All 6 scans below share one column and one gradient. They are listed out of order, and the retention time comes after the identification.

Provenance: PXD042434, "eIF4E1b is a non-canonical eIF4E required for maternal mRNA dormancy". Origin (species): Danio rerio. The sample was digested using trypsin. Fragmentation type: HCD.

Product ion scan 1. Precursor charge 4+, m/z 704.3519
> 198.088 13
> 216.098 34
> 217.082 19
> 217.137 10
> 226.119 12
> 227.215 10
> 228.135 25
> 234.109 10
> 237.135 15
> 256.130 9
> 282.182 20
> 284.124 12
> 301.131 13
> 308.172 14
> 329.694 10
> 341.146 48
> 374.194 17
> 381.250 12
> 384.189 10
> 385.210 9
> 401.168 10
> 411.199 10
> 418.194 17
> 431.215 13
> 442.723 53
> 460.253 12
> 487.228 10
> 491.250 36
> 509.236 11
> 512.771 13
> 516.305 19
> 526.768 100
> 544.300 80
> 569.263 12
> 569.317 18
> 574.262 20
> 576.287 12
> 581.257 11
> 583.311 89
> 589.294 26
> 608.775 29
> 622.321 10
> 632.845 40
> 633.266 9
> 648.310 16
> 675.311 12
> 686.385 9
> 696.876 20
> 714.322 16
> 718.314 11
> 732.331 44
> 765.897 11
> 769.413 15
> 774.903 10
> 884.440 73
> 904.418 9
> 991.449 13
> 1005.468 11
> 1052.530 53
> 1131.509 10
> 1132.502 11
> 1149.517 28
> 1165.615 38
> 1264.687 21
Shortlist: {"VHHGLPQDPAIVQSSVGTSSVHYPSQS": 0.99}
Matched peaks:
234.109	y2
418.194	y4
581.257	y5
718.314	y6
904.418	y8
991.449	y9
1149.517	y11
237.135	b2
374.194	b3
431.215	b4
544.300	b5
769.413	b7
385.210	b7^2
884.440	b8
442.723	b8^2
491.250	b9^2
1052.530	b10
526.768	b10^2
1165.615	b11
583.311	b11^2
1264.687	b12
632.845	b12^2
696.876	b13^2
216.098	y2-H2O
217.082	y2-NH3
401.168	y4-NH3
487.228	y9-H2O^2
1131.509	y11-H2O
1132.502	y11-NH3
774.903	b15-H2O^2
516.305	a5
226.119	int PQ
228.135	int VQ
282.182	int PAI
284.124	int DPA
301.131	int HY
308.172	int HGL
341.146	int PQD
381.250	int PAIV
411.199	int SSVH
509.236	int PQDPA
622.321	int PQDPAI
Eluted at 58.6 min

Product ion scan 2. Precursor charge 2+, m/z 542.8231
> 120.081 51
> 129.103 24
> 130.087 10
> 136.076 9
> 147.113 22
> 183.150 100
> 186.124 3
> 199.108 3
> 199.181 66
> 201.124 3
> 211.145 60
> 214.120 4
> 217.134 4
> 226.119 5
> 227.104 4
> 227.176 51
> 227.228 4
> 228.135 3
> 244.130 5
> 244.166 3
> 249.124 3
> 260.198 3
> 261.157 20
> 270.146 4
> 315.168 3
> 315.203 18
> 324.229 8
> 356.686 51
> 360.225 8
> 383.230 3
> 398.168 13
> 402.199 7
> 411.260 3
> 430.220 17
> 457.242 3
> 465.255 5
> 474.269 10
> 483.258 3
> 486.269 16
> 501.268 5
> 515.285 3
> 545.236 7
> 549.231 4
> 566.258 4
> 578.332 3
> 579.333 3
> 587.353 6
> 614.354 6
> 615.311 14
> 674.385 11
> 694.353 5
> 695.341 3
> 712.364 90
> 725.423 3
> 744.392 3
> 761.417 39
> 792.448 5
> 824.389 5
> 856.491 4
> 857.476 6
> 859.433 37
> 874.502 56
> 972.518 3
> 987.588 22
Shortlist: {"PLLSSLNVNK": 0.99}
Matched peaks:
147.113	y1
261.157	y2
360.225	y3
474.269	y4
587.353	y5
674.385	y6
761.417	y7
874.502	y8
987.588	y9
211.145	b2
324.229	b3
411.260	b4
725.423	b7
129.103	y1-H2O
130.087	y1-NH3
244.130	y2-NH3
457.242	y4-NH3
744.392	y7-NH3
856.491	y8-H2O
857.476	y8-NH3
183.150	a2
186.124	int NV-CO
199.181	int LL-CO
201.124	int LS
214.120	int NV
227.176	int LL
228.135	int LN
315.168	int SLN
402.199	int SSLN
Eluted at 59.2 min

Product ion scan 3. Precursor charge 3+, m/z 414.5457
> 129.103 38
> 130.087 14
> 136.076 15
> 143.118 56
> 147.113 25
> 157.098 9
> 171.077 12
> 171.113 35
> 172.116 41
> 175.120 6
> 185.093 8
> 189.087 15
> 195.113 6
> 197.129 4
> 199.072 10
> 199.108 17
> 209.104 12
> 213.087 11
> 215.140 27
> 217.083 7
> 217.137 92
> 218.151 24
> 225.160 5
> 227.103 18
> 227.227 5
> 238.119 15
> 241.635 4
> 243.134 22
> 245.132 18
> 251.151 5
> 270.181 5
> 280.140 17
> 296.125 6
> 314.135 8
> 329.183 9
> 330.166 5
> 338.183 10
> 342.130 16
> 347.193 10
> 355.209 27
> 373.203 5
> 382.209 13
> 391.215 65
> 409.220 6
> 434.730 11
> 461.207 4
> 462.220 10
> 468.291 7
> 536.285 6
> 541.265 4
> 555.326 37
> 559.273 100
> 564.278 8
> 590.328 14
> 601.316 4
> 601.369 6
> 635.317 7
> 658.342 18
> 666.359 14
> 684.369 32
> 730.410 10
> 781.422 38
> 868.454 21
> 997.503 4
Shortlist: {"MLESPESLHAK": 0.99}
Matched peaks:
147.113	y1
218.151	y2
355.209	y3
468.291	y4
555.326	y5
684.369	y6
781.422	y7
391.215	y7^2
868.454	y8
434.730	y8^2
997.503	y9
245.132	b2
461.207	b4
129.103	y1-H2O
130.087	y1-NH3
338.183	y3-NH3
666.359	y6-H2O
382.209	y7-H2O^2
217.137	a2
157.098	int SP-CO
185.093	int SP
189.087	int ES-CO
199.072	int ES-H2O
199.108	int PE-CO
209.104	int HA
215.140	int LE-CO
217.083	int ES
227.103	int PE
243.134	int LE
251.151	int LH
296.125	int ESP-H2O
314.135	int ESP
330.166	int LES
409.220	int SLHA
564.278	int PESLH
635.317	int PESLHA
Eluted at 34.4 min

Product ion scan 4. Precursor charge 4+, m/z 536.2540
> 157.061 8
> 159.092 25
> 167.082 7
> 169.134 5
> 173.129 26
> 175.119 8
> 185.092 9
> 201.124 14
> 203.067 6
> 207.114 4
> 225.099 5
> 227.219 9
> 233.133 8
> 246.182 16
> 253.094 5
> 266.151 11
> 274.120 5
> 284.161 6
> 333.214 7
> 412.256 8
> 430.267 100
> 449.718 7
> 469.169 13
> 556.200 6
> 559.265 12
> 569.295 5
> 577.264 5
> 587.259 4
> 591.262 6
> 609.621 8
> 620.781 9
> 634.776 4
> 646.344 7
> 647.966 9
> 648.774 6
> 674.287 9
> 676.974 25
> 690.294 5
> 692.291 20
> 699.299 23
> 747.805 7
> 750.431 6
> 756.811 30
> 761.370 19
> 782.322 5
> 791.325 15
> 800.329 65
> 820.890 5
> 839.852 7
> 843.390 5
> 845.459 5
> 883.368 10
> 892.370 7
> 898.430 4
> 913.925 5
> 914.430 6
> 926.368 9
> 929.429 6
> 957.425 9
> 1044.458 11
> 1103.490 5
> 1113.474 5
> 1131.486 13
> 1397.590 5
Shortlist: {"LSDWERPWSSHDTDPSVK": 0.99}
Matched peaks:
246.182	y2
333.214	y3
430.267	y4
646.344	y6
761.370	y7
898.430	y8
449.718	y8^2
820.890	y14^2
913.925	y15^2
609.621	y15^3
647.966	y16^3
676.974	y17^3
201.124	b2
412.256	y4-H2O
620.781	y11-H2O^2
173.129	a2
266.151	int PSV-H2O
284.161	int PSV
469.169	int HDTD
587.259	int DWER
159.092	W immonium
914.430	y15^2 iso1
Eluted at 59.6 min

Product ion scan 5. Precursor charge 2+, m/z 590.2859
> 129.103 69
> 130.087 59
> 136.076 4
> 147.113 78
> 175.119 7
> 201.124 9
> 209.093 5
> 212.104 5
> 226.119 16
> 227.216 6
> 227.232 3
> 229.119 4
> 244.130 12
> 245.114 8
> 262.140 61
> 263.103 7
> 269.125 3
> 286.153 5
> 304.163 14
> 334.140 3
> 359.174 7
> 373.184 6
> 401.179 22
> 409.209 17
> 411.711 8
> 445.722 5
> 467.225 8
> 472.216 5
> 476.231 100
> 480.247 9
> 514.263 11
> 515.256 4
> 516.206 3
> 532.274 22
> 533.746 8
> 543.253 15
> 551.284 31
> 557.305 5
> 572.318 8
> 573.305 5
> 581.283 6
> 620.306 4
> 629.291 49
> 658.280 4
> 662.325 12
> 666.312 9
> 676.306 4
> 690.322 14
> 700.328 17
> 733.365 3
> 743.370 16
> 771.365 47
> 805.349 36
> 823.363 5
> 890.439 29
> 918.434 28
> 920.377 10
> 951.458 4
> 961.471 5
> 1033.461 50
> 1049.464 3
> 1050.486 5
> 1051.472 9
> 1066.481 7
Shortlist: {"LDERN[+0.9840]AAFDK": 0.99}
Matched peaks:
147.113	y1
262.140	y2
409.209	y3
480.247	y4
551.284	y5
666.312	y6
411.711	y7^2
951.458	y8
476.231	y8^2
1066.481	y9
533.746	y9^2
229.119	b2
514.263	b4
629.291	b5
700.328	b6
771.365	b7
918.434	b8
1033.461	b9
129.103	y1-H2O
130.087	y1-NH3
244.130	y2-H2O
245.114	y2-NH3
467.225	y8-H2O^2
1049.464	y9-NH3
201.124	a2
743.370	a7
890.439	a8
581.283	precursor-H2O^2
263.103	int FD
286.153	int ER
334.140	int AFD
401.179	int DER
472.216	int ERN[+0.9840]A
516.206	int DERN[+0.9840]
Eluted at 28.1 min

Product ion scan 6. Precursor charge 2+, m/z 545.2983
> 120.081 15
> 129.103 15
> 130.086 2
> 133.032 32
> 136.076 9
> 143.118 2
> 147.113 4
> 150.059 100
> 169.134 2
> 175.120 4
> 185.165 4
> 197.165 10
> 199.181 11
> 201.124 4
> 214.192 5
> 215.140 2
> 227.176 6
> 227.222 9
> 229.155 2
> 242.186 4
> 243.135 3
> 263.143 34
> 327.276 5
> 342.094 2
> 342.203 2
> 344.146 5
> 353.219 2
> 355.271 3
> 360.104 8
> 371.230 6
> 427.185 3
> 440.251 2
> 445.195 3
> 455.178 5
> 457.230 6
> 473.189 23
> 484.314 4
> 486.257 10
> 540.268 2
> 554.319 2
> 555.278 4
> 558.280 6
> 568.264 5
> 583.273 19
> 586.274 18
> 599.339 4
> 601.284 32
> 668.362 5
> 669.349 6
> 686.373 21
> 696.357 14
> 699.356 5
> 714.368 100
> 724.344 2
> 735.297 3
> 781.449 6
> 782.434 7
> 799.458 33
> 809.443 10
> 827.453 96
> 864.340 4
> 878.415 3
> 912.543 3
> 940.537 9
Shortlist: {"KLEDDILIM": 0.99}
Matched peaks:
150.059	y1
263.143	y2
242.186	b2
371.230	b3
486.257	b4
601.284	b5
714.368	b6
827.453	b7
940.537	b8
353.219	b3-H2O
583.273	b5-H2O
696.357	b6-H2O
809.443	b7-H2O
214.192	a2
686.373	a6
799.458	a7
912.543	a8
199.181	int IL-CO
215.140	int LE-CO
227.176	int IL
243.135	int LE
342.094	int EDD-H2O
342.203	int DIL
344.146	int DDI
360.104	int EDD
457.230	int DDIL
473.189	int LEDD
Eluted at 89.2 min